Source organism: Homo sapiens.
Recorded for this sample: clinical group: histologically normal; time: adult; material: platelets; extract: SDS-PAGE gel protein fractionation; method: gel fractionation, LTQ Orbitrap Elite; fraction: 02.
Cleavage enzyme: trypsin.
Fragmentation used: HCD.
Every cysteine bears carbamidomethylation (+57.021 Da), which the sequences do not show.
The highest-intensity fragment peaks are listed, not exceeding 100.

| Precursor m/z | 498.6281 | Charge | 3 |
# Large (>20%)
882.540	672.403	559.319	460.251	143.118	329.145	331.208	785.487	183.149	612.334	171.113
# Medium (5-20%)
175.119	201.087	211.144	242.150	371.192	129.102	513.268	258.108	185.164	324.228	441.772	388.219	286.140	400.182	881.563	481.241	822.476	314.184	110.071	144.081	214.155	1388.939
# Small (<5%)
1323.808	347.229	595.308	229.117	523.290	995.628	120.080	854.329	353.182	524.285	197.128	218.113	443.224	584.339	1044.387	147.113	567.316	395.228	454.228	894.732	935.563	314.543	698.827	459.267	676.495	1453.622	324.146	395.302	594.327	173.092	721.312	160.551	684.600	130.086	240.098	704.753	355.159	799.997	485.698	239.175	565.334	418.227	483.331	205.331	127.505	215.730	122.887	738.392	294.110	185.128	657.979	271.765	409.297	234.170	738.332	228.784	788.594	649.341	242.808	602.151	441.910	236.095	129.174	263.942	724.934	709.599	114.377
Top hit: AVAEQIPLLVQ(+0.98)GVR (99%)
PTMs: deamidation on Q11
Molecular formula: C67H116N18O20
Explained intensity: 73%
Bonds covered: 11 of 13
Protein match: Talin-1 (TLN1, Q9Y490)
Location: 958-971
Precursor neutral mass: 1492.862 Da
Peak labels: 175.12 = y1 +R; 331.21 = y3 +GV; 460.25 = y4 +Q(+0.98); 559.32 = y5 +V; 672.40 = y6 +L; 785.49 = y7 +L; 882.54 = y8 +P; 441.77 = y8^2+; 995.63 = y9 +I; 171.11 = b2 +AV; 242.15 = b3 +A; 371.19 = b4 +E; 612.33 = b6 +QI; 822.48 = b8 +PL; 935.56 = b9 +L; 314.18 = y3-17; 443.22 = y4-17; 353.18 = b4-18; 481.24 = b5-18; 594.33 = b6-18; 595.31 = b6-17; 143.12 = a2; 214.16 = a3; 584.34 = a6; 173.09 = int AE-28; 183.15 = int IP-28; 201.09 = int AE; 211.14 = int IP; 229.12 = int VQ(+0.98); 240.10 = int EQ-18; 258.11 = int EQ; 286.14 = int VQ(+0.98)G; 324.23 = int IPL; 329.15 = int AEQ